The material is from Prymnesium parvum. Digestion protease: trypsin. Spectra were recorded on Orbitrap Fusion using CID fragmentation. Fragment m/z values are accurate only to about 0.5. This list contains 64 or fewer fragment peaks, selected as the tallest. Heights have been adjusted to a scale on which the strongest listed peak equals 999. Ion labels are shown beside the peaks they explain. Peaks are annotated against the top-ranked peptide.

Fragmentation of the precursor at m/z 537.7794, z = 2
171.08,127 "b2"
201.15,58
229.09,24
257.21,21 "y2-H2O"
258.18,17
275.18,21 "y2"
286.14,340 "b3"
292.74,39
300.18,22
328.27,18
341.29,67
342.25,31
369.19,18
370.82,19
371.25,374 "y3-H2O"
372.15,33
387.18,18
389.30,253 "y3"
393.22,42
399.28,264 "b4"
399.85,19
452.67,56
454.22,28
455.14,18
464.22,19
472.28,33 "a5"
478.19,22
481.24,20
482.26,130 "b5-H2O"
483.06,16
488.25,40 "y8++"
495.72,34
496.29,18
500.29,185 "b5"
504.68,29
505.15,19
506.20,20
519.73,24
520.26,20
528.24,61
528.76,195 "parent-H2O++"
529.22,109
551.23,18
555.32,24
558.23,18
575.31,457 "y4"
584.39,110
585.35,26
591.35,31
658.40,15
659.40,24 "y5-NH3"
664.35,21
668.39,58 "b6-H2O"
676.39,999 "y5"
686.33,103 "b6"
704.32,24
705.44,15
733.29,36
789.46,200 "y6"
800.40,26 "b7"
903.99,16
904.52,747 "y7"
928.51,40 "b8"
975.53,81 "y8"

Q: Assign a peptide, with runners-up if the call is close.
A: VADITWNQK
P(correct): 0.99

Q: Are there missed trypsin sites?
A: None.

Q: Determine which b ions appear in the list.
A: b2, b3, b4, b5, b6, b7 and b8.